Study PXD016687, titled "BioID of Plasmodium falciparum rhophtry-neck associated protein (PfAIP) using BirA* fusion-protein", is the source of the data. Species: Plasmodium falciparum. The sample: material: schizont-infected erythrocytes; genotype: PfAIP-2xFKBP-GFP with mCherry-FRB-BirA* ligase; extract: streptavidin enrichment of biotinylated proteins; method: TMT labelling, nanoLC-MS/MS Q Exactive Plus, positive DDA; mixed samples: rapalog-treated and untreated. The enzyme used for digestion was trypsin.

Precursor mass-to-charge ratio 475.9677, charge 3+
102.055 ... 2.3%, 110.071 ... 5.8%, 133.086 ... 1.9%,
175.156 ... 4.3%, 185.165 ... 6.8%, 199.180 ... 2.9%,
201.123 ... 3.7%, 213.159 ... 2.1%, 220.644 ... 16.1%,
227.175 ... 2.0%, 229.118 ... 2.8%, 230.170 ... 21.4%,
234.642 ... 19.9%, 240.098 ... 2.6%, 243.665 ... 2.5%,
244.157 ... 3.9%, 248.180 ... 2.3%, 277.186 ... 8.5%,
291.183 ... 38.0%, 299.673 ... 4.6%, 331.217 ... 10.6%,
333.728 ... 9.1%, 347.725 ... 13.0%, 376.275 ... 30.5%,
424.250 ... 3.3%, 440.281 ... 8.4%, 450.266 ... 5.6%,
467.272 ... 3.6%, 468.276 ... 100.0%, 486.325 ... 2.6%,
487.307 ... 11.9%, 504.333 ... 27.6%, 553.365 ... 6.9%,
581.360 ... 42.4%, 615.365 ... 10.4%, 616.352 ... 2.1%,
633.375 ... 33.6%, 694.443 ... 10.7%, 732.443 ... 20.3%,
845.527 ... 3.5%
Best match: (tmt)-THLLVEQK(tmt)
Reliability: 99%
Formula: C59[13C]8H114N14[15N]2O17 | Calculated mass: 1424.8757 Da | Protein: RNA-binding protein, putative (PF3D7_1110400, Q8IIQ7) | Protein positions: 1070-1077 | Species: Plasmodium falciparum | Neutral mass: 1424.881 Da
Explained peaks:
102.06: imm. E
110.07: imm. H
185.17: internal-LV-CO
199.18: internal-LL-CO
201.12: internal-VE-CO
213.16: internal-LV
227.18: internal-LL
229.12: internal-VE
230.17: intact tag
234.64: b2(2+)
244.16: y2-NH3(2+)
291.18: b3(2+)
331.22: b1
347.73: b4(2+)
376.28: y1
440.28: a2
450.27: b2-H2O
468.28: b2
486.33: y2-H2O
487.31: y2-NH3
504.33: y2
553.37: a3
581.36: b3
615.37: y3-H2O
616.35: y3-NH3
633.38: y3
694.44: b4
732.44: y4
845.53: y5